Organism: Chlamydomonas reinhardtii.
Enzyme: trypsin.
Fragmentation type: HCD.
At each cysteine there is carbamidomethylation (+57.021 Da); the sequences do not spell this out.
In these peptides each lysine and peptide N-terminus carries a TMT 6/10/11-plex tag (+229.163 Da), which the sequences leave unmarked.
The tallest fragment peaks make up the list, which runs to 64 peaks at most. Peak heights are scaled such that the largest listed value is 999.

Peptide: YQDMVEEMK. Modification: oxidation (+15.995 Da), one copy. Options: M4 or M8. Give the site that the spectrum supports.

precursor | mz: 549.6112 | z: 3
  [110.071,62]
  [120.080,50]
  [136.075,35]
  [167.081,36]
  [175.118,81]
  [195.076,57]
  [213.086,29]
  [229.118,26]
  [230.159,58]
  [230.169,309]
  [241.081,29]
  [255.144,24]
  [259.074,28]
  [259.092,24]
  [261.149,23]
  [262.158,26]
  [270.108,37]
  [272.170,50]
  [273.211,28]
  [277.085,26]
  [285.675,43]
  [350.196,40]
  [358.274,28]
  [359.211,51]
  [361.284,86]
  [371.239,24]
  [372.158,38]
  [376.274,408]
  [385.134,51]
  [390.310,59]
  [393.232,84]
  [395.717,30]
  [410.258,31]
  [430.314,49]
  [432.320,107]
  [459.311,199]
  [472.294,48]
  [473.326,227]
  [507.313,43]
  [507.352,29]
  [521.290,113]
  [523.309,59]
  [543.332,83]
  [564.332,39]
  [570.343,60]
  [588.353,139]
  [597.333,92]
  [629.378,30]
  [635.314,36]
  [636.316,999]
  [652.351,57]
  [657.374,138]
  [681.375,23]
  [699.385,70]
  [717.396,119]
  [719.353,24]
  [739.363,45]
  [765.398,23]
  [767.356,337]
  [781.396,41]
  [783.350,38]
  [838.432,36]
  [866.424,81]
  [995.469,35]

Site = M8; peptide = YQDMVEEM[+15.9949]K. With the modification on M8 there is a fit to y2 at 523.309, b4 at 767.356 and b5 at 866.424; with it on M4 there is not.

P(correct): 99%
Peaks accounted for:
b3	636.316
y1	376.274
b4	767.356
whole tag	230.169
y2-CH4SO	459.311
y3-CH4SO	588.353
y4-CH4SO	717.396
b2	521.290
b1	393.232
b5	866.424
y2	523.309
y2-CH4SO^2+	230.159
y3	652.351
a4	739.363
y4	781.396
a5	838.432
b6	995.469
Imm-Y	136.075
internal-EE-H2O	241.081
internal-EM[+15.9949]-H2O	259.074
y2^2+	262.158
internal-EM[+15.9949]	277.085
internal-VE	229.118
internal-EE	259.092